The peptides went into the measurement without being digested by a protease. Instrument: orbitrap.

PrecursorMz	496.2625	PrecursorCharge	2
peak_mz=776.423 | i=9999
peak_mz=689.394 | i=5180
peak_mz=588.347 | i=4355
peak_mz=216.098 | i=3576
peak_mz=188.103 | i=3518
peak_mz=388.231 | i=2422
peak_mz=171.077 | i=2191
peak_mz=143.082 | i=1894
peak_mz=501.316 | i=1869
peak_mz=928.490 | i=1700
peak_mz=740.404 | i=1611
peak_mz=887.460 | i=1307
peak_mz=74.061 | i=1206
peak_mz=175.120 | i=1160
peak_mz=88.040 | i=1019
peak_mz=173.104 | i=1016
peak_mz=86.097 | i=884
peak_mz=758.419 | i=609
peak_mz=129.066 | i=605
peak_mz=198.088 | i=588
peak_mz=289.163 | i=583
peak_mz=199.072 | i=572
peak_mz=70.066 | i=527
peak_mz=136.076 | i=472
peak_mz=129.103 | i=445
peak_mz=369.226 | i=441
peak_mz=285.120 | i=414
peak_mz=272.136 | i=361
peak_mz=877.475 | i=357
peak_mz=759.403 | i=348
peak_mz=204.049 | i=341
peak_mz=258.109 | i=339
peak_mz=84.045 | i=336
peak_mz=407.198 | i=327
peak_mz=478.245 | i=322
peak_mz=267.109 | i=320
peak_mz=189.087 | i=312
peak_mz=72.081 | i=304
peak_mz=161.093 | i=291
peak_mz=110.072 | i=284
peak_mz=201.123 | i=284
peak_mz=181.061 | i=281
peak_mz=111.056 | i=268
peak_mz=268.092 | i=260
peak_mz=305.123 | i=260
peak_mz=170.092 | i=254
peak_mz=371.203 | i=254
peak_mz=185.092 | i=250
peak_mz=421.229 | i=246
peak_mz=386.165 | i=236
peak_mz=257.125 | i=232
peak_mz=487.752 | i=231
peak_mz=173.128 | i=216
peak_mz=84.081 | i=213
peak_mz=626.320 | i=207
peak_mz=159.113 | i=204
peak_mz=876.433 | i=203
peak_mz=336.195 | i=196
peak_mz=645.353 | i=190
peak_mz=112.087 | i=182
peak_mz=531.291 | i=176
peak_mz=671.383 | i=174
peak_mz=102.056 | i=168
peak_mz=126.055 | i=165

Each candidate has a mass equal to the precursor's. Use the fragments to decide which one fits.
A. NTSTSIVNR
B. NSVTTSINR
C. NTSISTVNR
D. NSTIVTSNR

Selected: A, NTSTSIVNR.

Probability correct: 99%
Fragment assignments: 175.120 y1, 289.163 y2, 388.231 y3, 501.316 y4, 588.347 y5, 689.394 y6, 776.423 y7, 877.475 y8, 216.098 b2, 272.136 y2-NH3, 371.203 y3-NH3, 671.383 y6-H2O, 336.195 y6-H2O 2+, 758.419 y7-H2O, 759.403 y7-NH3, 198.088 b2-H2O, 199.072 b2-NH3, 285.120 b3-H2O, 386.165 b4-H2O, 188.103 a2, 487.752 precursor-NH3 2+, 161.093 TS-CO internal, 171.077 TS-H2O internal, 173.128 SI-CO internal, 189.087 TS internal, 201.123 SI internal, 72.081 V immonium, 74.061 T immonium, 86.097 L/I immonium, 112.087 R-NH3 immonium